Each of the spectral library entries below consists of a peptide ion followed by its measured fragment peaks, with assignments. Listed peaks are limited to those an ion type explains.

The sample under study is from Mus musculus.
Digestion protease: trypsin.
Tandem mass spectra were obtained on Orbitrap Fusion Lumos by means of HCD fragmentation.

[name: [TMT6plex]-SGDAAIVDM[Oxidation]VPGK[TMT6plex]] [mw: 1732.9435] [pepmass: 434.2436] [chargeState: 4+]
|m/e|Relative intensity|Ion|
|-----|-----|-----|
|157.133|3|internal-AI-CO|
|185.128|1|internal-AI|
|185.165|4|internal-IV-CO|
|187.108|1|internal-VD-CO|
|213.160|2|internal-IV|
|215.103|5|internal-VD|
|230.170|15|cleaved tag|
|263.070|20|internal-DM[Oxidation]|
|265.679|10|y(3)++|
|317.202|2|b(1)|
|328.187|9|internal-IVD|
|362.138|15|internal-VDM[Oxidation]|
|374.224|7|b(2)|
|376.276|21|y(1)|
|475.222|2|internal-IVDM[Oxidation]|
|489.251|99|b(3)|
|512.339|2|y(3)-H2O|
|530.350|100|y(3)|
|532.293|7|a(4)|
|560.288|62|b(4)|
|603.330|15|a(5)|
|613.314|3|b(5)-H2O|
|629.419|5|y(4)|
|631.325|68|b(5)|
|716.414|3|a(6)|
|744.409|18|b(6)|
|827.481|1|y(6)-CH4SO|
|843.477|1|b(7)|
|958.503|5|b(8)|
Conf.: 0.99

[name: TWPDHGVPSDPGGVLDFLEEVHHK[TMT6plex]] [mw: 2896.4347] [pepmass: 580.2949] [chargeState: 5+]
|m/e|Relative intensity|Ion|
|-----|-----|-----|
|120.081|29|immonium F|
|155.081|10|internal-PG|
|159.091|12|immonium W|
|212.103|24|internal-PGG|
|229.118|9|internal-LD|
|230.170|18|cleaved tag|
|235.108|14|internal-DF-CO|
|243.134|9|internal-LE|
|257.171|10|y(2)++|
|259.092|7|internal-EE|
|260.139|52|a(2)|
|263.103|13|internal-DF|
|275.125|6|internal-HH|
|282.108|5|internal-PSD-H2O|
|288.134|28|b(2)|
|300.119|16|internal-PSD|
|311.171|6|internal-PGGV|
|325.700|28|y(3)++|
|350.146|7|internal-PDH|
|372.176|6|internal-LEE|
|375.235|11|y(4)++|
|376.187|13|internal-LDF|
|376.276|63|y(1)|
|407.167|13|internal-PDHG|
|430.751|5|y(5)-H2O++|
|439.756|10|y(5)++|
|495.272|7|y(6)-H2O++|
|504.277|28|y(6)++|
|505.229|8|internal-DFLE|
|506.236|41|internal-PDHGV|
|511.214|9|internal-PSDPGG|
|513.334|100|y(2)|
|539.282|7|internal-PGGVLD|
|546.741|6|b(10)++|
|560.819|35|y(7)++|
|634.353|32|y(8)++|
|650.393|55|y(3)|
|691.866|62|y(9)++|
|694.294|6|b(6)|
|748.409|37|y(10)++|
|749.461|15|y(4)|
|765.366|6|a(7)|
|775.350|8|b(7)-H2O|
|793.362|35|b(7)|
|878.504|13|y(5)|
|1007.546|17|y(6)|
|1092.473|30|b(10)|
|1303.567|16|b(13)|
Conf.: 0.99

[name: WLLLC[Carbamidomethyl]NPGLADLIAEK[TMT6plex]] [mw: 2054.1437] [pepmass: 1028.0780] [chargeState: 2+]
|m/e|Relative intensity|Ion|
|-----|-----|-----|
|133.043|6|immonium C(cam)|
|155.081|6|internal-PG|
|159.092|12|immonium W|
|199.181|9|internal-LL-CO|
|227.175|13|internal-LL|
|230.170|29|cleaved tag|
|268.166|9|internal-PGL|
|272.176|65|a(2)|
|274.122|9|internal-LC[Carbamidomethyl]|
|275.081|12|internal-C[Carbamidomethyl]N|
|300.156|4|internal-LAD|
|300.171|75|b(2)|
|339.203|8|internal-PGLA|
|376.276|47|y(1)|
|387.206|6|internal-LLC[Carbamidomethyl]|
|413.255|28|b(3)|
|429.156|4|internal-C[Carbamidomethyl]NPG|
|454.230|23|internal-PGLAD|
|487.309|5|y(2)-H2O|
|505.319|32|y(2)|
|526.339|3|b(4)|
|567.314|9|internal-PGLADL|
|576.356|76|y(3)|
|628.377|4|y(10)++|
|689.440|37|y(4)|
|802.524|50|y(5)|
|917.550|36|y(6)|
|988.588|45|y(7)|
|1101.671|15|y(8)|
|1158.694|23|y(9)|
|1237.737|8|y(10)-H2O|
|1255.746|100|y(10)|
|1352.764|4|y(11)-NH3|
|1369.788|12|y(11)|
|1529.819|12|y(12)|
|1642.904|4|y(13)|
Conf.: 0.99